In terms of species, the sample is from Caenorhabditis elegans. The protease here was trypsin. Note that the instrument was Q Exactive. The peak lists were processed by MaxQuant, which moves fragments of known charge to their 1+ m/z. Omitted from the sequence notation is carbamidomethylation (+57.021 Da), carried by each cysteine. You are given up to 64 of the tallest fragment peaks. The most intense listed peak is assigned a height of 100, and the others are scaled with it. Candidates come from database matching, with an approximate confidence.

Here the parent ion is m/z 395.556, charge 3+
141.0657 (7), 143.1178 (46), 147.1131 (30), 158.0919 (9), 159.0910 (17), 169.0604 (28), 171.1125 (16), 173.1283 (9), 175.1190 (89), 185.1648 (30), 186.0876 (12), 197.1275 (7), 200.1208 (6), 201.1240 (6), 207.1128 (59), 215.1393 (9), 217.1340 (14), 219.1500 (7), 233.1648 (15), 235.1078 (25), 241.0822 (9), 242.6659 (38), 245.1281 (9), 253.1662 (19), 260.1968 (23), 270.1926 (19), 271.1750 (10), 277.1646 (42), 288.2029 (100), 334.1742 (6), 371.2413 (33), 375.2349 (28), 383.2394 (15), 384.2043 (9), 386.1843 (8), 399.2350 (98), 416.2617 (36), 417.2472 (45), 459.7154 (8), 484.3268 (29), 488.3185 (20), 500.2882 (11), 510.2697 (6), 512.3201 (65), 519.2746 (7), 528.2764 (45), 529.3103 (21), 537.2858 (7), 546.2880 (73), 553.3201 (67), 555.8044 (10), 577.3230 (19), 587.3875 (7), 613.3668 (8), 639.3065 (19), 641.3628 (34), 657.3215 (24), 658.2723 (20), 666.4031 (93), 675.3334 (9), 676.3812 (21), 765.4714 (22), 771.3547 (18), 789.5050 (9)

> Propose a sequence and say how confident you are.
GQSFVLHQIR - near certain

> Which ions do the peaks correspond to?
y2 = 288.2029; y3-NH3 = 399.2350; y5 = 666.4031; y1 = 175.1190; y4 = 553.3201; y4++ = 277.1646; y3 = 416.2617; b2-NH3 = 169.0604; y6 = 765.4714; y2-H2O = 270.1926; y6++ = 383.2394; b2 = 186.0876; y8++ = 500.2882; y9-NH3++ = 555.8044; y2-NH3 = 271.1750; a2 = 158.0919; int. SFV = 334.1742; y3-NH3++ = 200.1208

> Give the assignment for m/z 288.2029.
It is y2 at m/z 288.2029: the last 2 residues (IR), charge 1+.

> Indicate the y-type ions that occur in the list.
y1, y2, y3, y4, y5, y6 and y8.